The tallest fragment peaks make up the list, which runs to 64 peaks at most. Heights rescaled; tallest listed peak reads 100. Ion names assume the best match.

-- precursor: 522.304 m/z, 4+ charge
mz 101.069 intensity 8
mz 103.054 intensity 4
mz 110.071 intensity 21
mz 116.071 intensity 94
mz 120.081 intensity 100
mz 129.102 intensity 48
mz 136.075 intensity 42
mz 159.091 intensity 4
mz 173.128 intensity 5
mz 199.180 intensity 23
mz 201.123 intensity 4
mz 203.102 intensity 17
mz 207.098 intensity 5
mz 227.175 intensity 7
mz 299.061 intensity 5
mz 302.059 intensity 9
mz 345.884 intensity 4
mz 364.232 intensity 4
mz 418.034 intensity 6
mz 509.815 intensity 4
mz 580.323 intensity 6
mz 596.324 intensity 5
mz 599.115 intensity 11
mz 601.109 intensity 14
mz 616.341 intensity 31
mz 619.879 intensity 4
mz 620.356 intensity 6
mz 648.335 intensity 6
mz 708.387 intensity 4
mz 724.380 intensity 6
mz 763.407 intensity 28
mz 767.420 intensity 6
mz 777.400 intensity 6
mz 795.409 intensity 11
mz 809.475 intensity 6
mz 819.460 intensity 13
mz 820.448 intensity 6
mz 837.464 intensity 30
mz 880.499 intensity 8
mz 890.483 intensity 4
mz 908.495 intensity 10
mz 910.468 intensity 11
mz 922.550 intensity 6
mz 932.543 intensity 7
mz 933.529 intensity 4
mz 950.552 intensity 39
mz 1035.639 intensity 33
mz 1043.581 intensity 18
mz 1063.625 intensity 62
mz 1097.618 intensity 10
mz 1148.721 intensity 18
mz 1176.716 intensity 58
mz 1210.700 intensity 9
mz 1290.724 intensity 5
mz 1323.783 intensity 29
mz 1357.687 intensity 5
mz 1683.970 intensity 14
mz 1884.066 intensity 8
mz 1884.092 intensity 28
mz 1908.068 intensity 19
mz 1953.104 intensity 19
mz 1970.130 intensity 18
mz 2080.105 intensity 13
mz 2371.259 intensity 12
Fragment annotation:
mz,ion
116.071,y1 +P
203.102,y2 +S
616.341,y6
763.407,y7 +F
910.468,y8 +F
227.175,b2 +II
364.232,b3 +H
950.552,b8
1063.625,b9 +I
1176.716,b10 +L
1323.783,b11 +F
1683.970,b14 +FGR
1884.092,b16 +IS
932.543,b8-H2O
933.529,b8-NH3
1953.104,b17-H2O
199.180,a2
922.550,a8
1035.639,a9
1148.721,a10
173.128,int. SI-CO
201.123,int. SI
110.071,immonium H
120.081,immonium F
First choice: IIHRKTNSILFFGRISSP - 99%
Theoretical neutral mass: 2085.1847 Da; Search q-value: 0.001; Precursor neutral mass: 2085.187 Da; Order taken from the database: R4-S8, G13-R14, I15-S16

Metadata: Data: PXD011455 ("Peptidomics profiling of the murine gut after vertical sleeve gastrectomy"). The sample comes from Mus musculus. The study asks whether raised plasma GLP-1 and PYY after bariatric surgery come from changes in gut hormone production. Peptides were profiled in stomach, intestinal regions and pancreas of mice after vertical sleeve gastrectomy or sham surgery. Recorded for this sample: extract: 80% acetonitrile supernatant, HLB solid phase extraction, reduced and alkylated peptides. Data were acquired on peptides that had not been treated with a protease. Source instrument: Q Exactive.